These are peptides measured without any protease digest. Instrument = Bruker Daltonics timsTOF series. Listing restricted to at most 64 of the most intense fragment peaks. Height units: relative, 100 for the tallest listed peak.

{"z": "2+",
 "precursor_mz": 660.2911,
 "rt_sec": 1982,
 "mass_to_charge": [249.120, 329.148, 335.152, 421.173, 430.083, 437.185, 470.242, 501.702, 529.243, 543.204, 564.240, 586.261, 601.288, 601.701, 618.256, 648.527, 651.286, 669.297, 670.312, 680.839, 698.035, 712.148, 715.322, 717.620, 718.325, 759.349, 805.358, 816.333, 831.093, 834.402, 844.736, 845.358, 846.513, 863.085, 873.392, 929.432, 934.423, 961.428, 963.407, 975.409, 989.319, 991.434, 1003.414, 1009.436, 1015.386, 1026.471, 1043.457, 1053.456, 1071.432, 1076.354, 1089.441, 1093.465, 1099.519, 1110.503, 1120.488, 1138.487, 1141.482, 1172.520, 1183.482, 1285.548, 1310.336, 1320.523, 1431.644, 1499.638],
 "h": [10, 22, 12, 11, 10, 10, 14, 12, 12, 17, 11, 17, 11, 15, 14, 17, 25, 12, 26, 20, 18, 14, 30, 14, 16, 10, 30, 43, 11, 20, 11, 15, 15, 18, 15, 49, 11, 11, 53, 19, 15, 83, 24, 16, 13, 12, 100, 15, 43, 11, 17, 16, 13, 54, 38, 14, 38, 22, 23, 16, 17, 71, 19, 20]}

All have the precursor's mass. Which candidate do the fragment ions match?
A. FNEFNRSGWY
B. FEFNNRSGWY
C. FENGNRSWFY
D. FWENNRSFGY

C, sequence FENGNRSWFY.

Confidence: very strong
Identified fragments: {"y8": 1043.457, "b8": 991.434, "a9": 1110.503, "y7": 929.432, "b9-18": 1120.488, "b7": 805.358, "prec-18^2+": 651.286, "y9": 1172.520, "y2": 329.148, "b6": 718.325, "b9": 1138.487, "y8-17": 1026.471, "a2": 249.120}